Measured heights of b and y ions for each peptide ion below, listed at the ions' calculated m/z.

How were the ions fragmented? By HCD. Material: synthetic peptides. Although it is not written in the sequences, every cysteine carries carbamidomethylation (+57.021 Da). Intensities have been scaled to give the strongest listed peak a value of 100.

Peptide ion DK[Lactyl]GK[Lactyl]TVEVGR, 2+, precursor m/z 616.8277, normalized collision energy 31
> m/z = 175.119; rel_int = 13; ion = y(1)
> m/z = 232.140; rel_int = 26; ion = y(2)
> m/z = 280.164; rel_int = 1; ion = y(5)++
> m/z = 316.150; rel_int = 39; ion = b(2)
> m/z = 331.209; rel_int = 15; ion = y(3)
> m/z = 373.172; rel_int = 20; ion = b(3)
> m/z = 387.206; rel_int = 1; ion = b(6)++
> m/z = 430.745; rel_int = 1; ion = y(7)++
> m/z = 459.256; rel_int = 2; ion = y(8)++
> m/z = 460.251; rel_int = 25; ion = y(4)
> m/z = 529.772; rel_int = 1; ion = b(9)++
> m/z = 559.314; rel_int = 22; ion = y(9)++
> m/z = 559.320; rel_int = 22; ion = y(5)
> m/z = 573.288; rel_int = 7; ion = b(4)
> m/z = 660.367; rel_int = 49; ion = y(6)
> m/z = 674.336; rel_int = 2; ion = b(5)
> m/z = 773.404; rel_int = 1; ion = b(6)
> m/z = 860.484; rel_int = 16; ion = y(7)
> m/z = 902.447; rel_int = 1; ion = b(7)
> m/z = 917.505; rel_int = 100; ion = y(8)
> m/z = 1001.515; rel_int = 3; ion = b(8)
> m/z = 1058.536; rel_int = 1; ion = b(9)

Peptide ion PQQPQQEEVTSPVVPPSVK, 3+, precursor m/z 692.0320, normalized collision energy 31
> m/z = 147.113; rel_int = 7; ion = y(1)
> m/z = 226.119; rel_int = 16; ion = b(2)
> m/z = 246.181; rel_int = 3; ion = y(2)
> m/z = 264.163; rel_int = 4; ion = y(5)++
> m/z = 354.177; rel_int = 64; ion = b(3)
> m/z = 411.758; rel_int = 17; ion = y(8)++
> m/z = 430.266; rel_int = 4; ion = y(4)
> m/z = 451.230; rel_int = 1; ion = b(4)
> m/z = 455.274; rel_int = 3; ion = y(9)++
> m/z = 527.319; rel_int = 100; ion = y(5)
> m/z = 579.289; rel_int = 11; ion = b(5)
> m/z = 626.387; rel_int = 22; ion = y(6)
> m/z = 707.347; rel_int = 11; ion = b(6)
> m/z = 725.456; rel_int = 5; ion = y(7)
> m/z = 822.508; rel_int = 44; ion = y(8)
> m/z = 836.390; rel_int = 11; ion = b(7)
> m/z = 860.959; rel_int = 1; ion = y(16)++
> m/z = 909.540; rel_int = 18; ion = y(9)
> m/z = 965.432; rel_int = 24; ion = b(8)
> m/z = 1010.588; rel_int = 7; ion = y(10)
> m/z = 1064.501; rel_int = 10; ion = b(9)
> m/z = 1109.656; rel_int = 1; ion = y(11)
> m/z = 1165.548; rel_int = 2; ion = b(10)
> m/z = 1252.580; rel_int = 2; ion = b(11)

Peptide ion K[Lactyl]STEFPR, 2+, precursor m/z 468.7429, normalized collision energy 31
> m/z = 175.119; rel_int = 34; ion = y(1)
> m/z = 272.172; rel_int = 28; ion = y(2)
> m/z = 288.155; rel_int = 23; ion = b(2)
> m/z = 389.203; rel_int = 14; ion = b(3)
> m/z = 419.240; rel_int = 25; ion = y(3)
> m/z = 518.246; rel_int = 3; ion = b(4)
> m/z = 548.283; rel_int = 27; ion = y(4)
> m/z = 649.330; rel_int = 100; ion = y(5)
> m/z = 736.362; rel_int = 96; ion = y(6)

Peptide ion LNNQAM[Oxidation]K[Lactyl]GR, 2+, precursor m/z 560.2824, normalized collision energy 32
> m/z = 175.119; rel_int = 20; ion = y(1)
> m/z = 228.134; rel_int = 50; ion = b(2)
> m/z = 232.140; rel_int = 38; ion = y(2)
> m/z = 290.150; rel_int = 3; ion = y(4)++
> m/z = 325.668; rel_int = 2; ion = y(5)++
> m/z = 342.177; rel_int = 19; ion = b(3)
> m/z = 432.257; rel_int = 25; ion = y(3)
> m/z = 446.719; rel_int = 21; ion = y(7)++
> m/z = 470.236; rel_int = 11; ion = b(4)
> m/z = 503.740; rel_int = 10; ion = y(8)++
> m/z = 541.273; rel_int = 5; ion = b(5)
> m/z = 579.292; rel_int = 48; ion = y(4)
> m/z = 650.329; rel_int = 100; ion = y(5)
> m/z = 778.388; rel_int = 43; ion = y(6)
> m/z = 888.424; rel_int = 2; ion = b(7)
> m/z = 892.431; rel_int = 50; ion = y(7)
> m/z = 1006.473; rel_int = 9; ion = y(8)